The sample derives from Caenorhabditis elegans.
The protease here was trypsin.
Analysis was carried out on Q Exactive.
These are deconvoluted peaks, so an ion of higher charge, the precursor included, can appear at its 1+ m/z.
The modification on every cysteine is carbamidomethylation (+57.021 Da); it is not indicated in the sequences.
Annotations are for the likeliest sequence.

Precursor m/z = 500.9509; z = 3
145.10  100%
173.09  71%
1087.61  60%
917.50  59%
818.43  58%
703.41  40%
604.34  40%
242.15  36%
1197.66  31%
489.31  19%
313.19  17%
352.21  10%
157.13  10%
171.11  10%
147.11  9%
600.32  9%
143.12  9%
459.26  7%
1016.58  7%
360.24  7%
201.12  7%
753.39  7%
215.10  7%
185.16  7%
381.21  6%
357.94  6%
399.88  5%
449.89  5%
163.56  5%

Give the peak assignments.
145.10 = a2, 173.09 = b2, 1087.61 = y10, 917.50 = y8, 818.43 = y7, 703.41 = y6, 604.34 = y5, 242.15 = int(LQ), 1197.66 = y11-H2O, 489.31 = y4, 313.19 = int(ALQ), 352.21 = y6^2+, 171.11 = int(AV), 147.11 = y1, 143.12 = int(AV-CO), 459.26 = y8^2+, 1016.58 = y9, 215.10 = int(VD)

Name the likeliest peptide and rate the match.
TALQAVVDVDSVRK
Conf.: 0.99

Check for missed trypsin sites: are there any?
The chain stayed uncut after R13, which makes 1.

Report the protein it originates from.
ABC transporter domain-containing protein (abcf-2, G5EFG4), residues 153 to 166 (other genes whose proteins hold it: 1).